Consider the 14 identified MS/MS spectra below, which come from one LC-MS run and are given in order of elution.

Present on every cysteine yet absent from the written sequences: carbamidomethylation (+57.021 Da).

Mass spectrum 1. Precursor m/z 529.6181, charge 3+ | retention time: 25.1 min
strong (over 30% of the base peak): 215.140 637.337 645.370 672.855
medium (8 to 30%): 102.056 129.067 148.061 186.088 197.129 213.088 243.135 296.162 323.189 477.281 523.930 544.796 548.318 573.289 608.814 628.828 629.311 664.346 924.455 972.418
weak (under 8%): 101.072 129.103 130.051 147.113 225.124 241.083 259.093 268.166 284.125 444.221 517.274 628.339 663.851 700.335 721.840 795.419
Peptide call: ELAGQSRAEPASSRK
Match confidence: 99%
Alternative assignments: none
Labelled peaks:
| m/z | ion |
|---|---|
| 101.072 | imm. Q |
| 102.056 | a1 |
| 129.067 | internal-AG |
| 129.103 | y1-H2O |
| 147.113 | y1 |
| 186.088 | internal-GQ |
| 215.140 | a2 |
| 225.124 | b2-H2O |
| 243.135 | b2 |
| 296.162 | b3-H2O |
| 323.189 | y6 2+ |
| 444.221 | internal-SRAE |
| 477.281 | y4 |
| 544.796 | y10 2+ |
| 548.318 | y5 |
| 628.339 | y6-NH3 |
| 628.828 | y12-NH3 2+ |
| 637.337 | y12 2+ |
| 645.370 | y6 |
| 663.851 | y13-H2O 2+ |
| 664.346 | y13-NH3 2+ |
| 672.855 | y13 2+ |
| 795.419 | b8-H2O |
| 924.455 | b9-H2O |

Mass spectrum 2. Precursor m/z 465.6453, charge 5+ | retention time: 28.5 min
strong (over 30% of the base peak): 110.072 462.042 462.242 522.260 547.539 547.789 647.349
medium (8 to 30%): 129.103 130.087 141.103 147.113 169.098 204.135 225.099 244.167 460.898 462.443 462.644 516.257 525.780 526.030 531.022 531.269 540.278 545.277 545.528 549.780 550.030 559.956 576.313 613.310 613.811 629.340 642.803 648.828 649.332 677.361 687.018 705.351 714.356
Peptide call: HSAVQRQGSGRESPSLASREGK
Match confidence: 90%
Alternative assignments: none
Labelled peaks:
| m/z | ion |
|---|---|
| 110.072 | imm. H |
| 129.103 | y1-H2O |
| 130.087 | y1-NH3 |
| 147.113 | y1 |
| 204.135 | y2 |
| 225.099 | b2 |
| 460.898 | b13 3+ |
| 462.042 | prec-H2O 5+ |
| 462.242 | prec-NH3 5+ |
| 462.443 | prec-NH3 5+ 13C |
| 462.644 | prec-NH3 5+ 13C2 |
| 522.260 | b15 3+ |
| 559.956 | b16 3+ |
| 576.313 | y5 |
| 629.340 | y6-H2O |
| 647.349 | y6 |

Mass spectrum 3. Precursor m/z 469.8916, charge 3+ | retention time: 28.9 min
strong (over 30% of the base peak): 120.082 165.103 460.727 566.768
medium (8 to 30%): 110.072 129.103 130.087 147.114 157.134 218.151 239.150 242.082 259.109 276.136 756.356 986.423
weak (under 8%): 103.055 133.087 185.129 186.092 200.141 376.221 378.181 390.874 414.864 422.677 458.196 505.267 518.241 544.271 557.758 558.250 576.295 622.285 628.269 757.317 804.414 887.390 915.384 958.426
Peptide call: FQPDGRSDESAAK
Match confidence: 99%
Alternative assignments: none
Labelled peaks:
| m/z | ion |
|---|---|
| 120.082 | imm. F |
| 129.103 | y1-H2O |
| 130.087 | y1-NH3 |
| 147.114 | y1 |
| 200.141 | y2-H2O |
| 218.151 | y2 |
| 259.109 | b2-NH3 |
| 276.136 | b2 |
| 376.221 | y4 |
| 378.181 | y11 3+ |
| 460.727 | y9 2+ |
| 505.267 | y5 |
| 518.241 | y10 2+ |
| 557.758 | y11-H2O 2+ |
| 558.250 | y11-NH3 2+ |
| 566.768 | y11 2+ |
| 622.285 | y12-NH3 2+ |
| 628.269 | internal-PDGRSD |

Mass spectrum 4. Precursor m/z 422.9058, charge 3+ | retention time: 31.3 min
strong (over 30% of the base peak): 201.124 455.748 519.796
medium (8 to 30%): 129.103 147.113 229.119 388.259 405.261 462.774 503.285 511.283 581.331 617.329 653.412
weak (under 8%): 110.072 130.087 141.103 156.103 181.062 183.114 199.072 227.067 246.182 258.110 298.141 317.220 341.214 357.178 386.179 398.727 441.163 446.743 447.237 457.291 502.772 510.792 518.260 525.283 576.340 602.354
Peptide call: DLNDRPVGPRK
Match confidence: 99%
Alternative assignments: none
Labelled peaks:
| m/z | ion |
|---|---|
| 129.103 | y1-H2O |
| 130.087 | y1-NH3 |
| 147.113 | y1 |
| 201.124 | a2 |
| 229.119 | b2 |
| 386.179 | internal-NDR |
| 405.261 | y7 2+ |
| 441.163 | b4-NH3 |
| 457.291 | y4 |
| 462.774 | y8 2+ |
| 510.792 | y9-H2O 2+ |
| 511.283 | y9-NH3 2+ |
| 519.796 | y9 2+ |
| 576.340 | y10 2+ |
| 653.412 | y6 |

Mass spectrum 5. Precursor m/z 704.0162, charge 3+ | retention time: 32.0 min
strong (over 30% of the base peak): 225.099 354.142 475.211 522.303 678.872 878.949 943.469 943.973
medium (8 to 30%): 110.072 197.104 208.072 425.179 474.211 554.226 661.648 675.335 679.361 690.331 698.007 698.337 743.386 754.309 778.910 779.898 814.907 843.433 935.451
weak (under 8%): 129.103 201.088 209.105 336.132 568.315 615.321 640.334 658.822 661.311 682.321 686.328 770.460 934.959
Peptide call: SHEAEAEPSEPRSAEVTRK
Match confidence: 90%
Alternative assignments: none
Labelled peaks:
| m/z | ion |
|---|---|
| 110.072 | imm. H |
| 129.103 | y1-H2O |
| 197.104 | a2 |
| 201.088 | internal-EA |
| 225.099 | b2 |
| 336.132 | b3-H2O |
| 354.142 | b3 |
| 425.179 | b4 |
| 522.303 | y9 2+ |
| 554.226 | b5 |
| 678.872 | y12 2+ |
| 698.007 | prec-H2O 3+ |
| 698.337 | prec-NH3 3+ |
| 743.386 | y13 2+ |
| 754.309 | b7 |
| 778.910 | y14 2+ |
| 843.433 | y15 2+ |
| 878.949 | y16 2+ |
| 934.959 | y17-NH3 2+ |
| 943.469 | y17 2+ |
| 943.973 | y17 2+ 13C |

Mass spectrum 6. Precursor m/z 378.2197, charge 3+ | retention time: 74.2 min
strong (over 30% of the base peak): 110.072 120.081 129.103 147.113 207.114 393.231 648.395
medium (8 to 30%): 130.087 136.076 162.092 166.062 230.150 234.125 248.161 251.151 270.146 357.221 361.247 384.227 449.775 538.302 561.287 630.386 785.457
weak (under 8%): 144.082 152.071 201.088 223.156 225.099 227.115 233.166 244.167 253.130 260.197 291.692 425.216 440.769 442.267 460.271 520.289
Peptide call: SFIHSTVLTK
Match confidence: 99%
Alternative assignments: none
Labelled peaks:
| m/z | ion |
|---|---|
| 110.072 | imm. H |
| 120.081 | imm. F |
| 129.103 | y1-H2O |
| 130.087 | y1-NH3 |
| 147.113 | y1 |
| 207.114 | a2 |
| 223.156 | internal-IH-CO |
| 225.099 | internal-HS |
| 230.150 | y2-H2O |
| 234.125 | b4-H2O 2+ |
| 248.161 | y2 |
| 251.151 | internal-IH |
| 361.247 | y3 |
| 384.227 | y7-H2O 2+ |
| 393.231 | y7 2+ |
| 425.216 | internal-HSTV |
| 440.769 | y8-H2O 2+ |
| 449.775 | y8 2+ |
| 630.386 | y6-H2O |
| 648.395 | y6 |
| 785.457 | y7 |

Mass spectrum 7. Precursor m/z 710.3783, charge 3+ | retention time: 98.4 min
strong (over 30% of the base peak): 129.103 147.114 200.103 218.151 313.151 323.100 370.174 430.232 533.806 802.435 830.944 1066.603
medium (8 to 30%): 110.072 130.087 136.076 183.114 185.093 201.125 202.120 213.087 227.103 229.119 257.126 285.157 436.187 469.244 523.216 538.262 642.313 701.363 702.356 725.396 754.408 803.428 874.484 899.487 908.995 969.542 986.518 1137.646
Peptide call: (ac)-AAQGVGPGPGSAAPPGLEAARQK
Match confidence: 90%
Alternative assignments: none
Labelled peaks:
| m/z | ion |
|---|---|
| 129.103 | y1-H2O |
| 130.087 | y1-NH3 |
| 147.114 | y1 |
| 185.093 | b2 |
| 200.103 | internal-AQ |
| 257.126 | internal-AQG |
| 285.157 | a3 |
| 313.151 | b3 |
| 370.174 | b4 |
| 469.244 | b5 |
| 533.806 | y10 2+ |
| 725.396 | y15 2+ |
| 802.435 | y17 2+ |
| 830.944 | y18 2+ |
| 908.995 | y20 2+ |
| 969.542 | y9 |
| 1066.603 | y10 |
| 1137.646 | y11 |

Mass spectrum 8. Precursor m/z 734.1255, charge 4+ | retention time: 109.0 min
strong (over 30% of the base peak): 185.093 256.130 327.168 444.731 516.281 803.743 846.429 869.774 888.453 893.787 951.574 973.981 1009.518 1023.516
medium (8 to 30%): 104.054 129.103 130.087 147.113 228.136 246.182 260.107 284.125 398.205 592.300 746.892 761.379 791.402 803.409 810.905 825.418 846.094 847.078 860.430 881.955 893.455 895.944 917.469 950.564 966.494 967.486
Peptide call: (ac)-AAAAAQGGGGGEPRRTEGVGPGVPGEVEMVK
Match confidence: 90%
Alternative assignments: none
Labelled peaks:
| m/z | ion |
|---|---|
| 104.054 | imm. M |
| 129.103 | y1-H2O |
| 130.087 | y1-NH3 |
| 147.113 | y1 |
| 185.093 | b2 |
| 228.136 | a3 |
| 246.182 | y2 |
| 256.130 | b3 |
| 284.125 | internal-GEP |
| 327.168 | b4 |
| 398.205 | b5 |
| 444.731 | y8 2+ |
| 791.402 | y7 |
| 803.409 | y25 3+ |
| 803.743 | y25 3+ 13C |
| 846.094 | y26 3+ |
| 869.774 | y27 3+ |
| 888.453 | y8 |
| 893.455 | y28 3+ |
| 893.787 | y28 3+ 13C |
| 973.981 | b22 2+ |
| 1023.516 | b23 2+ |

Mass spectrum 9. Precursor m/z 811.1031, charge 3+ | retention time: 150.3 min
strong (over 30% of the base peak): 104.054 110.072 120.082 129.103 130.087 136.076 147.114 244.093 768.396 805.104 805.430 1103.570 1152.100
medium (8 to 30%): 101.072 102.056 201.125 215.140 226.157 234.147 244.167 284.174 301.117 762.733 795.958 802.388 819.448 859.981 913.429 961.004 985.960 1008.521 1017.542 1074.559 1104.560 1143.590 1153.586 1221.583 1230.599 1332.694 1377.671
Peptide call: KPGDLSDELRISLGMPVGPNAHK
Match confidence: 90%
Alternative assignments: none
Labelled peaks:
| m/z | ion |
|---|---|
| 102.056 | imm. E |
| 104.054 | imm. M |
| 110.072 | imm. H |
| 129.103 | y1-H2O |
| 130.087 | y1-NH3 |
| 147.114 | y1 |
| 201.125 | internal-LS |
| 226.157 | b2 |
| 284.174 | y2 |
| 805.104 | prec-H2O 3+ |
| 805.430 | prec-NH3 3+ |
| 819.448 | y8 |
| 859.981 | y16 2+ |
| 961.004 | y18 2+ |
| 1017.542 | y19 2+ |
| 1074.559 | b21 2+ |
| 1103.570 | y21 2+ |
| 1143.590 | y22-NH3 2+ |
| 1152.100 | y22 2+ |

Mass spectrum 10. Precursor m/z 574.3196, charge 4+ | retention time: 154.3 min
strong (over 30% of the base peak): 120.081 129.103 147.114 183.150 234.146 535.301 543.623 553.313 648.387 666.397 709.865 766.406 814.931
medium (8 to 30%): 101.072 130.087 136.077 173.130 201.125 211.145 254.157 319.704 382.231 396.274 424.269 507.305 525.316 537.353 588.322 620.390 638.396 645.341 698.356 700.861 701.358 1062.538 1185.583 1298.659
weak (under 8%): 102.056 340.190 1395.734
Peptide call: EPRGIIPLENLSIREVEDSK
Match confidence: 90%
Alternative assignments: none
Labelled peaks:
| m/z | ion |
|---|---|
| 102.056 | a1 |
| 129.103 | y1-H2O |
| 130.087 | y1-NH3 |
| 147.114 | y1 |
| 173.130 | internal-LS-CO |
| 183.150 | internal-IP-CO |
| 201.125 | internal-LS |
| 211.145 | internal-IP |
| 234.146 | y2 |
| 340.190 | internal-PLE |
| 382.231 | b7 2+ |
| 424.269 | internal-PRGI |
| 525.316 | a5 |
| 535.301 | b5-H2O |
| 537.353 | internal-PRGII |
| 543.623 | y14 3+ |
| 553.313 | b5 |
| 588.322 | y10 2+ |
| 645.341 | y11 2+ |
| 648.387 | b6-H2O |
| 666.397 | b6 |
| 700.861 | y12-H2O 2+ |
| 709.865 | y12 2+ |
| 766.406 | y13 2+ |
| 814.931 | y14 2+ |
| 1062.538 | y9 |

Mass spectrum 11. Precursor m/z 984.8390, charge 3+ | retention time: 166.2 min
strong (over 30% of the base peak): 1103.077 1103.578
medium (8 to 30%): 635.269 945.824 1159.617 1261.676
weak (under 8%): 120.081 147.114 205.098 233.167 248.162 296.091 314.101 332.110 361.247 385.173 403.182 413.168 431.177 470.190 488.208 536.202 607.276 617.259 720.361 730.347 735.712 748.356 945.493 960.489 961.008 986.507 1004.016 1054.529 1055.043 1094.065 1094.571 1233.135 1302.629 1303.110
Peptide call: ESDVGFIPTSGLSGENLITRSQSSELTK
Match confidence: 90%
Alternative assignments: none
Labelled peaks:
| m/z | ion |
|---|---|
| 120.081 | imm. F |
| 147.114 | y1 |
| 205.098 | internal-GF |
| 248.162 | y2 |
| 314.101 | b3-H2O |
| 332.110 | b3 |
| 361.247 | y3 |
| 403.182 | a4 |
| 413.168 | b4-H2O |
| 431.177 | b4 |
| 470.190 | b5-H2O |
| 488.208 | b5 |
| 607.276 | a6 |
| 617.259 | b6-H2O |
| 635.269 | b6 |
| 720.361 | a7 |
| 730.347 | b7-H2O |
| 748.356 | b7 |
| 960.489 | y18 2+ |
| 1004.016 | y19 2+ |
| 1054.529 | y20 2+ |
| 1094.065 | y21-H2O 2+ |
| 1094.571 | y21-NH3 2+ |
| 1103.077 | y21 2+ |
| 1103.578 | y21 2+ 13C |
| 1159.617 | y22 2+ |
| 1233.135 | y23 2+ |
| 1261.676 | y24 2+ |

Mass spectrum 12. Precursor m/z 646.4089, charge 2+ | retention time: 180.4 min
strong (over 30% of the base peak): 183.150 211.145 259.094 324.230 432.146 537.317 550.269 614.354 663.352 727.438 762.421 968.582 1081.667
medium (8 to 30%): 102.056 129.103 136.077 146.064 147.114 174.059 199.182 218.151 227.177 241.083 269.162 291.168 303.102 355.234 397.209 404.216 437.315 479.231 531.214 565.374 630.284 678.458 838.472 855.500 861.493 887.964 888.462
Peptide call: PLLLQLPIGEAK
Match confidence: 99%
Alternative assignments: none
Labelled peaks:
| m/z | ion |
|---|---|
| 102.056 | imm. E |
| 129.103 | y1-H2O |
| 147.114 | y1 |
| 183.150 | a2 |
| 199.182 | internal-LL-CO |
| 211.145 | b2 |
| 218.151 | y2 |
| 227.177 | internal-LL |
| 324.230 | b3 |
| 355.234 | internal-LLQ |
| 397.209 | internal-PIGE |
| 404.216 | y4 |
| 437.315 | b4 |
| 565.374 | b5 |
| 614.354 | y6 |
| 678.458 | b6 |
| 727.438 | y7 |
| 838.472 | y8-NH3 |
| 855.500 | y8 |
| 968.582 | y9 |
| 1081.667 | y10 |

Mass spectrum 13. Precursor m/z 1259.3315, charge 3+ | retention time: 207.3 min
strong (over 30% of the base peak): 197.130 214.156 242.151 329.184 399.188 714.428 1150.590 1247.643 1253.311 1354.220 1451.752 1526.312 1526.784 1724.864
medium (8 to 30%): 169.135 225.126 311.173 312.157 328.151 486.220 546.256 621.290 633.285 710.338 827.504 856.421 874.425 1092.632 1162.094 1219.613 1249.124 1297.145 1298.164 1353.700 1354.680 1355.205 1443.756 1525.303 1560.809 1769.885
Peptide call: QLSPTEAFPVLVGDMDNSGSLNAQVIHQLGPGLRSK
Match confidence: 90%
Alternative assignments: none
Labelled peaks:
| m/z | ion |
|---|---|
| 169.135 | internal-PV-CO |
| 197.130 | internal-PV |
| 214.156 | a2 |
| 225.126 | b2-NH3 |
| 242.151 | b2 |
| 311.173 | b3-H2O |
| 312.157 | b3-NH3 |
| 328.151 | internal-PTE |
| 329.184 | b3 |
| 399.188 | internal-PTEA |
| 546.256 | internal-PTEAF |
| 710.338 | b7-NH3 |
| 714.428 | y7 |
| 827.504 | y8 |
| 856.421 | b8-H2O |
| 874.425 | b8 |
| 1092.632 | y10 |
| 1247.643 | y24 2+ |
| 1253.311 | prec-H2O 3+ |
| 1297.145 | y25 2+ |
| 1353.700 | y26 2+ |
| 1451.752 | y28 2+ |
| 1525.303 | y29 2+ |
| 1560.809 | y30 2+ |

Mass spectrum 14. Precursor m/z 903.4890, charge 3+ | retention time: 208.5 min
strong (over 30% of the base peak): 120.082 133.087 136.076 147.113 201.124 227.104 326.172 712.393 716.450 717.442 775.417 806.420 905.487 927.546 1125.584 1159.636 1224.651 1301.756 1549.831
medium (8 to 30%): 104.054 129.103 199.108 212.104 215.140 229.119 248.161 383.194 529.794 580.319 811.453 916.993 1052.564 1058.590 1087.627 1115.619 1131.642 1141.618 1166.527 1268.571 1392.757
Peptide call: FSIRLVPNMTPEVVGEQVTSYLTK
Match confidence: 90%
Alternative assignments: none
Labelled peaks:
| m/z | ion |
|---|---|
| 104.054 | imm. M |
| 120.082 | imm. F |
| 129.103 | y1-H2O |
| 136.076 | imm. Y |
| 147.113 | y1 |
| 199.108 | internal-TP |
| 201.124 | internal-SI |
| 212.104 | internal-PN |
| 215.140 | internal-LT |
| 227.104 | internal-PE |
| 229.119 | internal-EV |
| 248.161 | y2 |
| 326.172 | internal-PEV |
| 529.794 | b9 2+ |
| 580.319 | b10 2+ |
| 712.393 | y6 |
| 716.450 | b6 |
| 775.417 | y14 2+ |
| 811.453 | y7 |
| 927.546 | b8 |
| 1058.590 | b9 |
| 1125.584 | y10 |
| 1131.642 | a10 |
| 1141.618 | b10-H2O |
| 1159.636 | b10 |
| 1224.651 | y11 |
| 1549.831 | y14 |

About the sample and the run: The sample was obtained from Homo sapiens. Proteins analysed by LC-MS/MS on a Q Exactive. Experimental condition: method: Q Exactive, LC-MS/MS. Peptides were produced with trypsin as the protease. Fragmentation mode: HCD.